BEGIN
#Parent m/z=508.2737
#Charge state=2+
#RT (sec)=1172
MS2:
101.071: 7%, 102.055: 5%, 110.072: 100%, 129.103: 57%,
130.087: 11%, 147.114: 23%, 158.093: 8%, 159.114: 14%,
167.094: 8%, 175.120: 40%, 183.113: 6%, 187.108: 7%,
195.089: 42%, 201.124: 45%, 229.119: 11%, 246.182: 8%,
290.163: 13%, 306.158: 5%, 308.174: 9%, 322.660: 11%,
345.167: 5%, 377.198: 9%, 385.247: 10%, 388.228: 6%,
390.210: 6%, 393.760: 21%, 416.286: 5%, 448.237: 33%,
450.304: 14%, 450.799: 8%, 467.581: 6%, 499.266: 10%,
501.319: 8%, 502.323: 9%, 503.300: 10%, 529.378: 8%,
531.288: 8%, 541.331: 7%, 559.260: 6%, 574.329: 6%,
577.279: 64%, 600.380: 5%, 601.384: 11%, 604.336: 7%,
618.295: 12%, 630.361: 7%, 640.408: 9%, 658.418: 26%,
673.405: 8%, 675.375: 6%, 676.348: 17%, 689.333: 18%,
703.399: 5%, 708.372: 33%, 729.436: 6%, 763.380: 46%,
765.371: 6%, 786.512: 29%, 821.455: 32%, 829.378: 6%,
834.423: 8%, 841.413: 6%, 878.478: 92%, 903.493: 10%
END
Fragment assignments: 175.120 = y1 +R; 708.372 = y6; 821.455 = y7 +L; 878.478 = y8 +G; 195.089 = b2 +HG; 308.174 = b3 +L; 158.093 = y1-NH3; 290.163 = b3-H2O; 167.094 = a2; 499.266 = parent-H2O²⁺; 110.072 = H immonium
Rank 1: HGLGFTLDR - 0.99
Elemental formula: C45H70N14O13; Theoretical neutral mass: 1014.5247 Da; Mass error: +8.0 ppm; Matched intensity: 35%; Bond coverage: 4 of 8; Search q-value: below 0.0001; From protein: ATPase involved in chromosome partitioning (DEACI_0310, A0A8S0W5B9); Protein's organism: Acididesulfobacillus acetoxydans; Observed mass: 1014.533 Da; Residues whose order the peaks leave open: G4-D8
Probable co-eluting peptide: M[+15.9949]KDLNAASVEAAMR [z=3] - 377.198 = y3; 448.237 = y4; 577.279 = y5; 618.295 = b5; 676.348 = y6; 689.333 = b6; 763.380 = y7; 834.423 = y8

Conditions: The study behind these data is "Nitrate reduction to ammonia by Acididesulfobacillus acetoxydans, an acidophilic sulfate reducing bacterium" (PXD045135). Organism of origin: Acididesulfobacillus acetoxydans. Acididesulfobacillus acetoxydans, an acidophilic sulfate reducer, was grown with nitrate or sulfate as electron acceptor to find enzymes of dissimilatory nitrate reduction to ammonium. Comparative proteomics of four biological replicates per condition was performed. Enzyme: trypsin. Instrument and fragmentation method: Orbitrap Exploris 480, HCD.